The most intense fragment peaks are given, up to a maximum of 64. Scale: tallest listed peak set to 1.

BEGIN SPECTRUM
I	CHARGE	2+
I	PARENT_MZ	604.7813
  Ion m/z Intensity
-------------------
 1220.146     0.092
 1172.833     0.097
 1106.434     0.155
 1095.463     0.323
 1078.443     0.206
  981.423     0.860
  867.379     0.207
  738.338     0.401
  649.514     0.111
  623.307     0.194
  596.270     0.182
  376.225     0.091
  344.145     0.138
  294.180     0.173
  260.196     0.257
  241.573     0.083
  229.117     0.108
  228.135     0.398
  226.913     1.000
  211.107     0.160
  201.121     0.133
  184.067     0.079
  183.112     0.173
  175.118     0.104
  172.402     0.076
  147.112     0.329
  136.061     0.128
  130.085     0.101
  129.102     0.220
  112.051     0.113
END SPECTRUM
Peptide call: INNEDNSQFK
Certainty: near certain, 99%
Next best: none close
Modifications: none; Calculated mass: 1207.5469 Da; Precursor mass error: +0.9 ppm; Matched intensity: 56%; Residues whose order the peaks leave open: N6-Q8
Ion assignments:
147.112 → y1
294.180 → y2
623.307 → y5
738.338 → y6
867.379 → y7
981.423 → y8
1095.463 → y9
228.135 → b2
129.102 → y1-H2O
130.085 → y1-NH3
1078.443 → y9-NH3
211.107 → b2-NH3
596.270 → precursor-NH3 2+

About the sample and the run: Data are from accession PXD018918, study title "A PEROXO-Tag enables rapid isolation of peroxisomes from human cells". Sample species: Homo sapiens. The peptides come from proteins digested with trypsin. The peptides were measured on Q Exactive HF-X.